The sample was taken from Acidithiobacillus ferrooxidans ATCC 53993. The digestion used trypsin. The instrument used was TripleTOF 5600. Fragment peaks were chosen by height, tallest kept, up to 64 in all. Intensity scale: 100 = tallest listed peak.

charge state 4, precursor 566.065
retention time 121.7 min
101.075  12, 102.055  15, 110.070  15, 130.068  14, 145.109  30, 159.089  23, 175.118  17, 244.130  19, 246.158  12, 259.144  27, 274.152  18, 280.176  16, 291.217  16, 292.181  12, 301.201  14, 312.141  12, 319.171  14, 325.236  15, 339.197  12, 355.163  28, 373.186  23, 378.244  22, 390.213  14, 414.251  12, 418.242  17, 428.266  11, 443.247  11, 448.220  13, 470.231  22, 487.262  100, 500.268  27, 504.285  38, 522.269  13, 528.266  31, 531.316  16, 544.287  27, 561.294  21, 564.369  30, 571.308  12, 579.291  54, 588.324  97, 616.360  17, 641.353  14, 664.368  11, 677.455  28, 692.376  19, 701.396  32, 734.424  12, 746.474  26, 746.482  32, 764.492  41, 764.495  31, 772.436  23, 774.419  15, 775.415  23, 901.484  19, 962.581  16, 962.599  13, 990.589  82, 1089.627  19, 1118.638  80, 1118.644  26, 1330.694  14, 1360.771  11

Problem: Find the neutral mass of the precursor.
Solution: 2260.231 Da, the result of (m/z minus 1.00728) times 4.

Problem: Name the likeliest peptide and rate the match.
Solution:
#1 (itraq4)-FK(itraq4)ISPEQLEEAITPNTR - 0.99

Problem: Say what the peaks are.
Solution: 175.118: y1, 390.213: y3, 487.262: y4, 244.130: y4^2, 701.396: y6, 772.436: y7, 901.484: y8, 292.181: b1, 564.369: b2, 677.455: b3, 764.492: b4, 990.589: b6, 1118.644: b7, 616.360: b8^2, 1360.771: b9, 259.144: y2-17, 373.186: y3-17, 470.231: y4-17, 746.482: b4-18, 355.163: internal PEQ, 102.055: immonium E, 145.109: cleaved tag